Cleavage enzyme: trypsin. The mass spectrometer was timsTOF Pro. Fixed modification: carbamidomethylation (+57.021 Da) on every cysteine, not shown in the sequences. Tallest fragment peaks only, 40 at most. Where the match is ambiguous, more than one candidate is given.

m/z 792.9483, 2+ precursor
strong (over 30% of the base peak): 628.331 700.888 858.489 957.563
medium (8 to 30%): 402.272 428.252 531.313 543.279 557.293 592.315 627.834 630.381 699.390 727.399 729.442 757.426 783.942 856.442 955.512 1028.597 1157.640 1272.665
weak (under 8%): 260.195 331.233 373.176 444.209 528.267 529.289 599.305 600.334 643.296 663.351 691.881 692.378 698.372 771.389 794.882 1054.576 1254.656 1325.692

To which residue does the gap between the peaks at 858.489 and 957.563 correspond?
Observed 99.074, residue mass 99.068, matched to valine (V).

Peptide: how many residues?
15 amino acid residues.

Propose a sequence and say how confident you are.
ALKDEAVEVVEAAIK 99%

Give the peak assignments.
y2 = 260.195 | y3 = 331.233 | y4 = 402.272 | b4 = 428.252 | int(KDEA) = 444.209 | y5 = 531.313 | b5 = 557.293 | b11 2+ = 592.315 | a6 = 600.334 | b12 2+ = 627.834 | b6 = 628.331 | y6 = 630.381 | b13 2+ = 663.351 | y13-H2O 2+ = 691.881 | y13-NH3 2+ = 692.378 | y13 2+ = 700.888 | b7 = 727.399 | y7 = 729.442 | y14 2+ = 757.426 | precursor-H2O 2+ = 783.942 | b8 = 856.442 | y8 = 858.489 | b9 = 955.512 | y9 = 957.563 | y10 = 1028.597 | b10 = 1054.576 | y11 = 1157.640 | b12 = 1254.656 | y12 = 1272.665 | b13 = 1325.692

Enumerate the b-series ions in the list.
b4, b5, b6, b7, b8, b9, b10, b11, b12 and b13.